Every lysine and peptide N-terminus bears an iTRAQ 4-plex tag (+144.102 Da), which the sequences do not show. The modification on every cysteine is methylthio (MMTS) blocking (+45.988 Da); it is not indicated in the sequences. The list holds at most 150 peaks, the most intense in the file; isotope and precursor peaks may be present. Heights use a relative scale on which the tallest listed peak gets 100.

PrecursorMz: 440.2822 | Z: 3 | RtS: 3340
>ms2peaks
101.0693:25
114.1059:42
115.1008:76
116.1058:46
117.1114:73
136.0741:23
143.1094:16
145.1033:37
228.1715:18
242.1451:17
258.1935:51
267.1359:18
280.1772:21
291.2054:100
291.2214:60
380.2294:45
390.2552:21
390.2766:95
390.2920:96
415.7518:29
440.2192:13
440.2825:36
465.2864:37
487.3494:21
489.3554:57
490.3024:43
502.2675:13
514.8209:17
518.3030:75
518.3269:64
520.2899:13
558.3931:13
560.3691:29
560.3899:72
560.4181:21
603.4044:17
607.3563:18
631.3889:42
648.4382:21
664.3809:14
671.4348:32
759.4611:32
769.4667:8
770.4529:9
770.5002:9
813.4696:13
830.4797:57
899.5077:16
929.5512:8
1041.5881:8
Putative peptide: LPYLQAVVK [very high, 99%]
Modifications: only the fixed ones
Chemical formula: C58[13C]6H107N13[15N]2O14
Calculated monoisotopic mass: 1317.8264 Da
Precursor mass error: -1.2 ppm
Intensity explained: 45%
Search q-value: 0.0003
Precursor neutral mass: 1317.825 Da
Order not fixed by the main ion series: P2-Y3, V8-K9
Peak identities:
y2 390.2766
y3 489.3554
y4 560.3899
b1 258.1935
b3 518.3030
b4 631.3889
b5 759.4611
b6 830.4797
b7 929.5512
b6-NH3 813.4696
a3 490.3024
parent 3+ 440.2825
Imm-Q 101.0693
Imm-Y 136.0741
tag reporter 114.1059
tag reporter 116.1058
tag reporter 117.1114

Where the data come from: The sample under study is from Arabidopsis thaliana. Root membrane proteins were digested with trypsin, labelled with iTRAQ 4-plex and fractionated by SCX. LC-MS/MS ran on a Waters Q-TOF Premier (replicate 1) or an AB SCIEX TripleTOF 5600 (replicates 2 and 3). Experimental condition: material: root; fraction: SCX fraction 48. Enzymatic digestion was performed using trypsin. Data acquired on TripleTOF 5600.